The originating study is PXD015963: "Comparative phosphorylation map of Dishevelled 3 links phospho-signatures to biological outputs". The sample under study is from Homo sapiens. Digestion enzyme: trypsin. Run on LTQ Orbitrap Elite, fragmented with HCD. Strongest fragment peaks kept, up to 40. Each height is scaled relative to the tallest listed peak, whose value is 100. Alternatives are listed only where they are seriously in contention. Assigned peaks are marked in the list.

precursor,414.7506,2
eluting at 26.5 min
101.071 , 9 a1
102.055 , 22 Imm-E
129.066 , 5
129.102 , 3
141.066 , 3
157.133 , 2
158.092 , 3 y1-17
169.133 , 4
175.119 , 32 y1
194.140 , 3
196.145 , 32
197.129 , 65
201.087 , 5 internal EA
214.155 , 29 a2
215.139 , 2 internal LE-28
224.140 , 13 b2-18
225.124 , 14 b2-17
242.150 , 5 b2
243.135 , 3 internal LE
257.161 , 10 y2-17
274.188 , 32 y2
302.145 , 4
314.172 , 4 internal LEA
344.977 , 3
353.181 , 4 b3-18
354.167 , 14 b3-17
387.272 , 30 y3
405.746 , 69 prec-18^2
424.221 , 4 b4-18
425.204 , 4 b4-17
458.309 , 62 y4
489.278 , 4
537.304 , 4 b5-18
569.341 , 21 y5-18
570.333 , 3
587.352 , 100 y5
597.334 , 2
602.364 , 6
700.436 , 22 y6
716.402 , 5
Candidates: {"QLEAIVR": "99%"}
Chemical formula: C36H65N11O11
Precursor error: +0.2 ppm
Explained intensity: 78%
Cleavages seen: 6 of 6
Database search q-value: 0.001
Protein: DNA replication licensing factor MCM5 (MCM5, P33992)
Measured neutral mass: 827.487 Da
Order not shown by the fragments: none